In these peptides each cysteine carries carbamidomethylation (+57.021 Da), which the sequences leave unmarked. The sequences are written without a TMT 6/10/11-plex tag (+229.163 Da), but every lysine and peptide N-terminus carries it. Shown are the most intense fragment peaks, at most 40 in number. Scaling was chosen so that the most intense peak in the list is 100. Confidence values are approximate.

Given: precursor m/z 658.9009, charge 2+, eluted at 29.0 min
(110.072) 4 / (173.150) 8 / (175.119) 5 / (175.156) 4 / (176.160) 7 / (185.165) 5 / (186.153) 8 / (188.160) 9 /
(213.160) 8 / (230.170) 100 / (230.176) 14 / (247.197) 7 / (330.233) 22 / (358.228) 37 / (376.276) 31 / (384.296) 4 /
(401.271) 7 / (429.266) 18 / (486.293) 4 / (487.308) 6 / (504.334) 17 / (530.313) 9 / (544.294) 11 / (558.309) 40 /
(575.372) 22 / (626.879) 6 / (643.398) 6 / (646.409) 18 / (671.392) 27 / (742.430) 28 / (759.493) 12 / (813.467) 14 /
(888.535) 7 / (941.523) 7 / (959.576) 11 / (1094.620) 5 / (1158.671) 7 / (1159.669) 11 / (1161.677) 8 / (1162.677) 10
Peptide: QAELAAQK (0.99)
Elemental formula: C52[13C]8H103N13[15N]2O17 | Error: +0.5 ppm | Bond coverage: 7 of 7 | Source protein: Arginine and glutamate-rich protein 1 (ARGLU1, Q9NWB6) | Residues: 181-188 | Species: Homo sapiens | Precursor neutral mass: 1315.787 Da
Explained peaks:
y(1) +K	376.276
y(2) +Q	504.334
y(3) +A	575.372
y(4) +A	646.409
y(5) +L	759.493
y(6) +E	888.535
y(7) +A	959.576
b(1) +Q	358.228
b(2) +A	429.266
b(3) +E	558.309
b(4) +L	671.392
b(5) +A	742.430
b(6) +A	813.467
b(7) +Q	941.523
y(2)-NH3	487.308
a(1)	330.233
a(2)	401.271
a(3)	530.313
a(4)	643.398
intact tag	230.170

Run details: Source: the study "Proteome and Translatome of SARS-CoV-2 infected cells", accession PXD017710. Source organism: Homo sapiens. Experimental condition: run type: fraction series; material: cells; fraction: 3. Digested with trypsin. The instrument in this experiment was Q Exactive HF; ions were fragmented by HCD.